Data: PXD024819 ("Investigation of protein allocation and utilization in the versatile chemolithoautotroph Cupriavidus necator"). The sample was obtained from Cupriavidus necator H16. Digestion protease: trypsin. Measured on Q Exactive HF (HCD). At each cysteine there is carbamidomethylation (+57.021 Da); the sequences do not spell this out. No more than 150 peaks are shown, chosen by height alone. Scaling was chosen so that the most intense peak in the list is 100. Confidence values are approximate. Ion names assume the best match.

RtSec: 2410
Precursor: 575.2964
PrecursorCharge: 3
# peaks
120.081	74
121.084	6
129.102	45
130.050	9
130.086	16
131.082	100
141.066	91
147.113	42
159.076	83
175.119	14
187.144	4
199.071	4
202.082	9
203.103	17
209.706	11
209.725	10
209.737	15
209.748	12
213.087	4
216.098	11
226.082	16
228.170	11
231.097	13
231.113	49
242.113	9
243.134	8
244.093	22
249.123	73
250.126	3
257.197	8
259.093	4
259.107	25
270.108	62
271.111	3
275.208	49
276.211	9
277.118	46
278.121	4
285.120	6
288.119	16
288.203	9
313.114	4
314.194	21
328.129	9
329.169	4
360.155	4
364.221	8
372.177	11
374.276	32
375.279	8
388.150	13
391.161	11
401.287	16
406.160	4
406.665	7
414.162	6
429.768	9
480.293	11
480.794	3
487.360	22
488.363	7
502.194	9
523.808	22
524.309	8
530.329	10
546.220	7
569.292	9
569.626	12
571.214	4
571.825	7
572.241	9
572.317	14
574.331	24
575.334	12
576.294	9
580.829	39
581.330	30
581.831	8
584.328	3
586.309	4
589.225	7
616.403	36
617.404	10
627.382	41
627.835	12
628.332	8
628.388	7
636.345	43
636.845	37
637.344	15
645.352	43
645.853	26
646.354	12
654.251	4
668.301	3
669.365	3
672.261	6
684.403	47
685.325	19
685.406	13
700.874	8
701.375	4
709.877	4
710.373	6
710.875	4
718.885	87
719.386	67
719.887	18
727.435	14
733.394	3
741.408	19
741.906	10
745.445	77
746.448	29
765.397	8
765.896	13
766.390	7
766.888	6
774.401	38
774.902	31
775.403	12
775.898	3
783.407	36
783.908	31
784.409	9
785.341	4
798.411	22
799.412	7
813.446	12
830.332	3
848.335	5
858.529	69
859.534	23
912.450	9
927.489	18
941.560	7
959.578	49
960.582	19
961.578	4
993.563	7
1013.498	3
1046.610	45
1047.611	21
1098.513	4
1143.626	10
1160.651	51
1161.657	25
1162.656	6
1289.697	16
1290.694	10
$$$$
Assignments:
- y1 +K, 147.113
- y2 +K, 275.208
- y3 +V, 374.276
- y4 +I, 487.360
- y5 +E, 616.403
- y6 +E, 745.445
- y7 +L, 858.529
- y7++, 429.768
- y8 +T, 959.578
- y8++, 480.293
- y9 +S, 1046.610
- y9++, 523.808
- y10 +N, 1160.651
- y10++, 580.829
- y11 +E, 1289.697
- y11++, 645.352
- y12++ +F, 718.885
- y13++ +E, 783.407
- b2 +GT, 159.076
- b3 +E, 288.119
- y1-H2O, 129.102
- y1-NH3, 130.086
- y2-H2O, 257.197
- y6-H2O, 727.435
- y6-H2O++, 364.221
- y8-H2O, 941.560
- y10-NH3, 1143.626
- y10-H2O++, 571.825
- y10-NH3++, 572.317
- y11-H2O++, 636.345
- y12-H2O++, 709.877
- y12-NH3++, 710.373
- y13-H2O++, 774.401
- b2-H2O, 141.066
- b3-H2O, 270.108
- b5-H2O, 546.220
- b8-H2O, 848.335
- a2, 131.082
- prec-H2O+++, 569.292
- prec-NH3+++, 569.626
- int. NS, 202.082
- int. TE-CO, 203.103
- int. TE-H2O, 213.087
- int. VK, 228.170
- int. TE, 231.097
- int. LE, 243.134
- int. EF-CO, 249.123
- int. EE, 259.093
- int. EF-H2O, 259.107
- int. EF, 277.118
- int. LEE, 372.177
- int. EFE-H2O, 388.150
- int. FEN, 391.161
- int. EFE, 406.160
- immonium F, 120.081
- immonium F 13C, 121.084
- int. EF-CO 13C, 250.126
- b3-H2O 13C, 271.111
- y2 13C, 276.211
- int. EF 13C, 278.121
- y3 13C, 375.279
- y8++ 13C, 480.794
- y4 13C, 488.363
- y9++ 13C, 524.309
- y10++ 13C, 581.330
- y10++ 13C2, 581.831
- y5 13C, 617.404
- y11-H2O++ 13C, 636.845
- y11-H2O++ 13C2, 637.344
- y11++ 13C, 645.853
- y11++ 13C2, 646.354
- y12-NH3++ 13C, 710.875
- y12++ 13C, 719.386
- y12++ 13C2, 719.887
- y6 13C, 746.448
- y13-H2O++ 13C, 774.902
- y13-H2O++ 13C2, 775.403
- y13-H2O++ 13C3, 775.898
- y13++ 13C, 783.908
- y13++ 13C2, 784.409
- y7 13C, 859.534
- y8 13C, 960.582
- y8 13C2, 961.578
- y9 13C, 1047.611
- y10 13C, 1161.657
- y10 13C2, 1162.656
- y11 13C, 1290.694
Sequence: GTEFENSTLEEIVKK
Estimated probability: 99%
Error: -0.1 ppm; Share of listed intensity explained: 76%; Cleavages seen: 13 of 14; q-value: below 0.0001; Source protein: Superoxide dismutase (sodA, Q0KE13); Location: 45-59; Protein's organism: Cupriavidus necator; Order taken from the database: G1-T2
Probable second peptide in the scan: NEGRDILNEGPEILR [z=3] - y1 175.119, b2 244.093, y2 288.203, y3 401.287, y4 530.329, b5 572.241, y5 627.382, y6 684.403, b6 685.325, b7 798.411, y7 813.446, b8 912.450, y8 927.489, b10 1098.513